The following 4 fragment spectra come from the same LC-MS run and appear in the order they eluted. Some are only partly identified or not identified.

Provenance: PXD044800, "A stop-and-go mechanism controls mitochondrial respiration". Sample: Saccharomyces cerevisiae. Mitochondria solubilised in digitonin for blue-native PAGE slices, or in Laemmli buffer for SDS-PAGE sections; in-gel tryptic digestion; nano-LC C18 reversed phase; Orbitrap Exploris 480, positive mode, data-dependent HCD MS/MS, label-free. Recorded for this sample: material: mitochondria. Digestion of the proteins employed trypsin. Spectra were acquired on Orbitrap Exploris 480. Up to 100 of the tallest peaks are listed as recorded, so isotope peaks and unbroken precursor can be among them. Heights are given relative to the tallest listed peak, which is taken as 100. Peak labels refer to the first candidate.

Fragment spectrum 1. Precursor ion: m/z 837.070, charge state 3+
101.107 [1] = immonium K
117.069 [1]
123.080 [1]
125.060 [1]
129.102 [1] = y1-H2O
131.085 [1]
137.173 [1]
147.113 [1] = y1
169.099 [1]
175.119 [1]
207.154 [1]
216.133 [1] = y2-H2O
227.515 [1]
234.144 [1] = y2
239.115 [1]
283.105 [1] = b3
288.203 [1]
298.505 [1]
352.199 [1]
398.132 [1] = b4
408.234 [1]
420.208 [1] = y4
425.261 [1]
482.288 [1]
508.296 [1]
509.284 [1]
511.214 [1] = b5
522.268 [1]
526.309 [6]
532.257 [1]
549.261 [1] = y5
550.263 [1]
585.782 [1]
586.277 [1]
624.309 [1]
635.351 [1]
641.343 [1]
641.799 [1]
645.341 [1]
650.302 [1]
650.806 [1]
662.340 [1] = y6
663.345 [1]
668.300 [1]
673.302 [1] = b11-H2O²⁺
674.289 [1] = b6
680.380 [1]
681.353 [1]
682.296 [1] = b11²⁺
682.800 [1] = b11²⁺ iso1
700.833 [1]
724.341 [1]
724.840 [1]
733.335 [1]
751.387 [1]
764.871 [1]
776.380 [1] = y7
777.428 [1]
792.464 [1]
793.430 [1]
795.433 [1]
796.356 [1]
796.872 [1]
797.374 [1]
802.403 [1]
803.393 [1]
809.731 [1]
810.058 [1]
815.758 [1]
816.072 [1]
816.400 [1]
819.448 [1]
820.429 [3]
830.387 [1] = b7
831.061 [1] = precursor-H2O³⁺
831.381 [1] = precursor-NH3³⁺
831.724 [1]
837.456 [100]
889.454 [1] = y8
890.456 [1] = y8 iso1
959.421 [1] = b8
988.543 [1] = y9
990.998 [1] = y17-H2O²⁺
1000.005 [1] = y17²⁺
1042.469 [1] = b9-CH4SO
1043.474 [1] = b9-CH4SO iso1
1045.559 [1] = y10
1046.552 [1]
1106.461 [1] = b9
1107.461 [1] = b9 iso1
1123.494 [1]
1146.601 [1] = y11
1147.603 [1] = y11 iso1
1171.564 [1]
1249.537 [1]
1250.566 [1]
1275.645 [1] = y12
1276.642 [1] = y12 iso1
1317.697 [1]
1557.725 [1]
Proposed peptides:
1. [Glu->pyro-Glu]-EGNDLYREM[Oxidation]KETGVINLEGESK	70%

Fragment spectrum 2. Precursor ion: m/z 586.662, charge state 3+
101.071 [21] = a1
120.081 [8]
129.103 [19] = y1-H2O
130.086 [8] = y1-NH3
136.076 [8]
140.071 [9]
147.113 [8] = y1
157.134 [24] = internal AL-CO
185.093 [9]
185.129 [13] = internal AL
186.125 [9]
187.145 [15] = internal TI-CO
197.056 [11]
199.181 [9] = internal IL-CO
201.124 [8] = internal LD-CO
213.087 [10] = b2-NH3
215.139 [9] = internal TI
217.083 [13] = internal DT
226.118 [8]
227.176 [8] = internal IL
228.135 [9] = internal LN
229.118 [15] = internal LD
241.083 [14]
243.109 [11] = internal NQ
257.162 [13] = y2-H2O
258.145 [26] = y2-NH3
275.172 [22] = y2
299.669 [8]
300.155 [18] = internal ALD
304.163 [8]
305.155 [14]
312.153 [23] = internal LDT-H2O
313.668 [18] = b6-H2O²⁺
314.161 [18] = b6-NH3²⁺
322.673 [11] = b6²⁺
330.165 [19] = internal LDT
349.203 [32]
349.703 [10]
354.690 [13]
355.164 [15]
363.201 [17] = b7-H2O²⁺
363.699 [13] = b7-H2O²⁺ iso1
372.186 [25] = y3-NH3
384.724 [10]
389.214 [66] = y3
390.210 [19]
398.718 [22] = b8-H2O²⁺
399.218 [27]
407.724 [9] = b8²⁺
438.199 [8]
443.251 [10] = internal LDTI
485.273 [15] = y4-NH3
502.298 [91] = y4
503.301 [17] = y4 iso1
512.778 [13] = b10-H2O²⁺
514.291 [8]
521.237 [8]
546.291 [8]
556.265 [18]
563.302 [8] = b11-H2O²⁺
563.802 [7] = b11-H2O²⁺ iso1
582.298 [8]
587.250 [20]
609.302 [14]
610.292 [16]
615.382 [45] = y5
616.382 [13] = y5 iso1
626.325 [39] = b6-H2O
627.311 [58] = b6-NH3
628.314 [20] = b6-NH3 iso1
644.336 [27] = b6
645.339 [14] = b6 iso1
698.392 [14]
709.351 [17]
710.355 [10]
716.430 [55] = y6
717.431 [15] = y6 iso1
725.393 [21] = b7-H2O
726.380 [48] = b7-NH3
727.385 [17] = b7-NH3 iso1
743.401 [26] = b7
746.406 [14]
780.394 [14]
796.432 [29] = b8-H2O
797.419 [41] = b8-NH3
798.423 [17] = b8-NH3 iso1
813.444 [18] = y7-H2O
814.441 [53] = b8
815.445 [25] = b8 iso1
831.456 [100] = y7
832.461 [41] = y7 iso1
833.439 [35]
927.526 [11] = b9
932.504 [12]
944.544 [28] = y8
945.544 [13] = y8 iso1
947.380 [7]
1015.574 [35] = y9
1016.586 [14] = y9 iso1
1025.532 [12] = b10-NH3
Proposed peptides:
1. QTGK[Carbamidomethyl]TAVALDTILNQK	70%

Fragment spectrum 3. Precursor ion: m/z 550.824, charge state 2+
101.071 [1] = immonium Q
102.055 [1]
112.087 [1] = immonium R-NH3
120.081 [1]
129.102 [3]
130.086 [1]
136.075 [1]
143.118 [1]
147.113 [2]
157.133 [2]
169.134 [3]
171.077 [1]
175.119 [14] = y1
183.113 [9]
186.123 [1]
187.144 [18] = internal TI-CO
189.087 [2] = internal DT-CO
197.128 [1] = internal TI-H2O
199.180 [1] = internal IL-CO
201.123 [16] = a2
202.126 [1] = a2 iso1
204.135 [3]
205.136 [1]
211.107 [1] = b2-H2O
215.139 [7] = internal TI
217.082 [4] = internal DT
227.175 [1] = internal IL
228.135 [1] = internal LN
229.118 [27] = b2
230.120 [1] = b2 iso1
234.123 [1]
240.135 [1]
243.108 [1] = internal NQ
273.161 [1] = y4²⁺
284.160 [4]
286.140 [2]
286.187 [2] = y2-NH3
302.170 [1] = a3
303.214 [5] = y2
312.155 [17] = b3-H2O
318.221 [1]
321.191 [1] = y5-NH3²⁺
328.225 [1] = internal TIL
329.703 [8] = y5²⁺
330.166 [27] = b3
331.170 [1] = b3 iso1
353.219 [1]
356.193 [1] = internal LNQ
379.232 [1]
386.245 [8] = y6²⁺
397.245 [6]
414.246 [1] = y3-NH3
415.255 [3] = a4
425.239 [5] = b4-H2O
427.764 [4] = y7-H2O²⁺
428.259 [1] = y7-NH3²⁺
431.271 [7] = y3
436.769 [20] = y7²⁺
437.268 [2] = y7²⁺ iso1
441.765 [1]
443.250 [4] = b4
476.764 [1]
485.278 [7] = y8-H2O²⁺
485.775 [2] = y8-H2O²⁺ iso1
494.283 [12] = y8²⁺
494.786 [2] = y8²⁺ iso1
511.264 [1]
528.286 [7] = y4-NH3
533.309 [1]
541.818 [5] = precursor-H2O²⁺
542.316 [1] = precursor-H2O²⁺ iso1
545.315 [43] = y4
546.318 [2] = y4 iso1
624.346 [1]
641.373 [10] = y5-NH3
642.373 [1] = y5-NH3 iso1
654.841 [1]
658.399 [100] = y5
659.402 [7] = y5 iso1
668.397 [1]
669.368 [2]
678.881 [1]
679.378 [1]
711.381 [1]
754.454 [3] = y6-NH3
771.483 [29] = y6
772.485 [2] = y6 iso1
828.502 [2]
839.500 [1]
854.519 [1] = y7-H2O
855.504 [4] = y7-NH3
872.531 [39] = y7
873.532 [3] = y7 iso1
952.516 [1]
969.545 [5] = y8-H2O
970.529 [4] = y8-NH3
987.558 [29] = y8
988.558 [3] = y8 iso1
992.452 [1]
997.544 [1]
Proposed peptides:
1. LDTILNQKR	99%
Monoisotopic mass: 1099.6350 Da | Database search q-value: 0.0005 | Order not shown by the fragments: none

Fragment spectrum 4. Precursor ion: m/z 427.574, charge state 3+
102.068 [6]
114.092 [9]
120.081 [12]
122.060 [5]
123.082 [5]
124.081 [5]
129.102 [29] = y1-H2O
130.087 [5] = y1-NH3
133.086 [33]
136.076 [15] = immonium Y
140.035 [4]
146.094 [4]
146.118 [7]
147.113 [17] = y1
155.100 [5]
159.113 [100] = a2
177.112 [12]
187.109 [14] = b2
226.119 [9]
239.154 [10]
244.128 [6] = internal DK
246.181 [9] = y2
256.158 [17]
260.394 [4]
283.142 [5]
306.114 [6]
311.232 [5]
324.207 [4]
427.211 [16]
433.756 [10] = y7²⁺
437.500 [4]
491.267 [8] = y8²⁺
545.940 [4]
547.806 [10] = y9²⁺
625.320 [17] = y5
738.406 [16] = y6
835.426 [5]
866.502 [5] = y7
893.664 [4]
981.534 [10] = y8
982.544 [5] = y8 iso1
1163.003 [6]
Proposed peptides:
1. SVIDKIESYVK	99%
Monoisotopic mass: 1279.7024 Da | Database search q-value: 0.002 | Order not shown by the fragments: S1-V2, E7-Y9